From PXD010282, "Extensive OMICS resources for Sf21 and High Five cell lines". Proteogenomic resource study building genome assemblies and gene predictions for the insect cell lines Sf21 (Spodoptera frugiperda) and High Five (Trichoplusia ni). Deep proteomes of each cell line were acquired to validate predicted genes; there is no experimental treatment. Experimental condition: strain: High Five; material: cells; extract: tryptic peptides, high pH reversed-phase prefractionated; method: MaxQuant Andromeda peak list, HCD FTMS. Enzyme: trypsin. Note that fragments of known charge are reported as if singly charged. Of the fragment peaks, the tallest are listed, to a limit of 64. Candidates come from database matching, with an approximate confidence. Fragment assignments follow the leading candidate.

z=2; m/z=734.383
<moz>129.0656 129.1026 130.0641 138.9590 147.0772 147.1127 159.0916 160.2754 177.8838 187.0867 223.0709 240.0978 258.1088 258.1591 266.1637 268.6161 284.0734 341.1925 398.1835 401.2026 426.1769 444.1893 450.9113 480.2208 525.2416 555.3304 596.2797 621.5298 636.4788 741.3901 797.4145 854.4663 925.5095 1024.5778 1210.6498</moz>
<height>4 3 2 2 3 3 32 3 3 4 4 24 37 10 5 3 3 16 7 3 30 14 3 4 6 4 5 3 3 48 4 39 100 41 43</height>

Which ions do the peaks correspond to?
129.10,y1-H2O
147.11,y1
159.09,immonium W
240.10,b2-H2O
258.11,b2
341.19,y3
401.20,int(LGET)
426.18,b3-H2O
444.19,b3
525.24,b4-H2O
555.33,y5
596.28,b5-H2O
741.39,y7
854.47,y8
925.51,y9
1024.58,y10
1210.65,y11

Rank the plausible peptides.
EQWVALGETIGHK
Confidence in the match: 99%

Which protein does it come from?
Uncharacterized protein LOC113504102 (LOC113504102, A0A7E5WMQ4, Trichoplusia ni), residues 320 to 332.